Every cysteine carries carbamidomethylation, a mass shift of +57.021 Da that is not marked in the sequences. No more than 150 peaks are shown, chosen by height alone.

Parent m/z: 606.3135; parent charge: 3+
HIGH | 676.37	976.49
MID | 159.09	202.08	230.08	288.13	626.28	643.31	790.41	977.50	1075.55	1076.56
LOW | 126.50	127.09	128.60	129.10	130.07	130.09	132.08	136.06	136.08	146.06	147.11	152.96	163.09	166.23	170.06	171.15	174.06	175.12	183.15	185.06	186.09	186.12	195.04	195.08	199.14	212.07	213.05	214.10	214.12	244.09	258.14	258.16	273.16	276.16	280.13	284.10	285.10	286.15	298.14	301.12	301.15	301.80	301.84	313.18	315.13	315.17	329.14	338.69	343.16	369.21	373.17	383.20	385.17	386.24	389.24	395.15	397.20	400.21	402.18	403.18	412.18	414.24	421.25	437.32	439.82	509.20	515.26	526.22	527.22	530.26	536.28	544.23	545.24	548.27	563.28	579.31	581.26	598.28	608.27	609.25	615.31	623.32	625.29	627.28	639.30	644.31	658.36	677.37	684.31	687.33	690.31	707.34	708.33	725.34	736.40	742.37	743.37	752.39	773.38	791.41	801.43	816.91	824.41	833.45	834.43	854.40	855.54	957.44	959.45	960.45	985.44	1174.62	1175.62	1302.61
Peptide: DNLSNVVVWNPW[Trp->Kynurenin]IEK
Confidence in the match: 0.90
Other contenders: none found
Intensity explained: 72%; Cleavages seen: 12 of 14; Order not fixed by the main ion series: D1-N2, S4-N5
Peak annotations: 129.10 -> y1-H2O, 130.09 -> y1-NH3, 147.11 -> y1, 159.09 -> imm W, 171.15 -> internal VV-CO, 186.12 -> internal NV-CO, 199.14 -> internal VV, 202.08 -> a2, 212.07 -> b2-H2O, 213.05 -> b2-NH3, 214.12 -> internal NV, 230.08 -> b2, 258.14 -> y2-H2O, 276.16 -> y2, 286.15 -> internal VW, 288.13 -> internal PW[Trp->Kynurenin], 301.15 -> internal SNV, 315.17 -> a3, 338.69 -> y5++, 343.16 -> b3, 389.24 -> y3, 402.18 -> internal NPW[Trp->Kynurenin], 403.18 -> internal NPW[Trp->Kynurenin] M+1, 412.18 -> b4-H2O, 414.24 -> internal LSNV, 515.26 -> internal NPW[Trp->Kynurenin]I, 526.22 -> b5-H2O, 530.26 -> internal PW[Trp->Kynurenin]IE, 544.23 -> b5, 545.24 -> b5 M+1, 579.31 -> y4, 615.31 -> a6, 625.29 -> b6-H2O, 626.28 -> b6-NH3, 627.28 -> b6-NH3 M+1, 643.31 -> b6, 644.31 -> b6 M+1, 658.36 -> y5-H2O, 676.37 -> y5, 677.37 -> y5 M+1, 725.34 -> b7-NH3, 742.37 -> b7, 743.37 -> b7 M+1, 773.38 -> y6-NH3, 790.41 -> y6, 791.41 -> y6 M+1, 824.41 -> b8-NH3, 959.45 -> y7-NH3, 960.45 -> y7-NH3 M+1, 976.49 -> y7, 977.50 -> y7 M+1, 1075.55 -> y8, 1076.56 -> y8 M+1, 1174.62 -> y9, 1175.62 -> y9 M+1

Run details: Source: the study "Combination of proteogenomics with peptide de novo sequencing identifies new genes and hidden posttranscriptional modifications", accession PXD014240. The sample is from Sordaria macrospora. Sample conditions: strain: R19027 (wild type); genotype: wild type; genome: PRJNA391581; material: mycelium; time: 7 days; medium: BMM liquid medium; method: trypsin digestion, pH 8. Proteolysis was carried out with trypsin.